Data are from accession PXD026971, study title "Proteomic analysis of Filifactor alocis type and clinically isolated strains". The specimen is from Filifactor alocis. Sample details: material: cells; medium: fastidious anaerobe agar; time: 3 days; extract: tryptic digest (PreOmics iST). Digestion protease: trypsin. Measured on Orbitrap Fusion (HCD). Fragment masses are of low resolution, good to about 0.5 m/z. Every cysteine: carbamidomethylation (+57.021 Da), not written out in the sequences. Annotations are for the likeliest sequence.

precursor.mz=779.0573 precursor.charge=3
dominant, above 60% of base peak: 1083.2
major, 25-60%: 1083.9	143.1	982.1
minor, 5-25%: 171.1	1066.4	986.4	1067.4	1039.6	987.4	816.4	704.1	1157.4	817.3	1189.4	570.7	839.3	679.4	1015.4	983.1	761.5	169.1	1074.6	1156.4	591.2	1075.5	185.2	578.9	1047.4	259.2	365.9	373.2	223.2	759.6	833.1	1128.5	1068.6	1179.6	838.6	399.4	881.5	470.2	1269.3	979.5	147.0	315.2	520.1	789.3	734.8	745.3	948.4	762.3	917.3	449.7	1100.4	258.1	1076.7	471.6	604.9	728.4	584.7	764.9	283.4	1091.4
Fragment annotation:
| m/z | ion |
|---|---|
| 143.1 | a(2) |
| 147.0 | y(1) |
| 171.1 | b(2) |
| 373.2 | b(4) |
| 578.9 | b(12) 2+ |
| 728.4 | y(6)-NH3 |
| 745.3 | y(6) |
| 816.4 | y(7) |
| 839.3 | y(15) 2+ |
| 917.3 | b(18) 2+ |
| 979.5 | y(8) |
| 982.1 | y(18) 2+ |
| 1039.6 | y(19) 2+ |
| 1066.4 | y(9) |
| 1067.4 | y(9) isotope |
| 1083.2 | y(20) 2+ |
| 1156.4 | b(12) |
| 1179.6 | y(10) |
Ranking:
  AVSDGNDVRNGAISYAQDILEK, 0.99
Mods: none | Molecular formula: C98H159N29O37 | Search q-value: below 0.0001 | From protein: Uncharacterized protein (HMPREF0389_00864, D6GQ89) | Position in protein: 104-125 | Taxon: Filifactor alocis | Precursor neutral mass: 2334.150 Da | Order not shown by the fragments: A1-V2, G5-D7, V8-A12, Q17-D18, I19-E21